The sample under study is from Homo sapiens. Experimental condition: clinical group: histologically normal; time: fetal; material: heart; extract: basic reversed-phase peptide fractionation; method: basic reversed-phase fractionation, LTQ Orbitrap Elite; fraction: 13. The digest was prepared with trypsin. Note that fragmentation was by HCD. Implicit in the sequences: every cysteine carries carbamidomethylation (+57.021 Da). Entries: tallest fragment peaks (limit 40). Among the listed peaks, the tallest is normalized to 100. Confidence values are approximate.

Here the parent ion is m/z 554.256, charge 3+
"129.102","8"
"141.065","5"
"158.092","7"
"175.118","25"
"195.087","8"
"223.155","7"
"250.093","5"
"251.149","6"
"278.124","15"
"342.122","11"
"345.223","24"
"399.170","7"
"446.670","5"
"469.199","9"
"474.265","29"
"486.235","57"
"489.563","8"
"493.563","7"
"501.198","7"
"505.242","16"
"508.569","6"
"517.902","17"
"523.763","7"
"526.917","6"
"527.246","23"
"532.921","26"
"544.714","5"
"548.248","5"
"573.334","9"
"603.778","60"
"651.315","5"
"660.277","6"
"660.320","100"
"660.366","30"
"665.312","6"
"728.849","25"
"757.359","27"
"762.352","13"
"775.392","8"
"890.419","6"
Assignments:
mz,ion
175.118,y1
345.223,y3
474.265,y4
573.334,y5
660.366,y6
775.392,y7
890.419,y8
523.763,y9 2+
603.778,y10 2+
660.320,y11 2+
728.849,y12 2+
486.235,y12 3+
757.359,y13 2+
505.242,y13 3+
342.122,b3
501.198,b8 2+
544.714,b9 2+
158.092,y1-NH3
651.315,y11-H2O 2+
141.065,b2-CH4SO
278.124,b3-CH4SO
532.921,precursor-CH4SO 3+
548.248,precursor-H2O 3+
195.087,int. GH
223.155,int. HL-CO
251.149,int. HL
Putative peptide: M(+15.99)GHLCRDDSVEGLR
Chance of being right: 99%
PTMs: oxidation on M1
Chemical formula: C65H109N23O24S2
Monoisotopic mass: 1659.7457 Da
Intensity explained: 81%
Bond coverage: 12 of 13
Protein match: Vacuolar protein-sorting-associated protein 36 (VPS36, Q86VN1)
Residues: 363-376
Species: Homo sapiens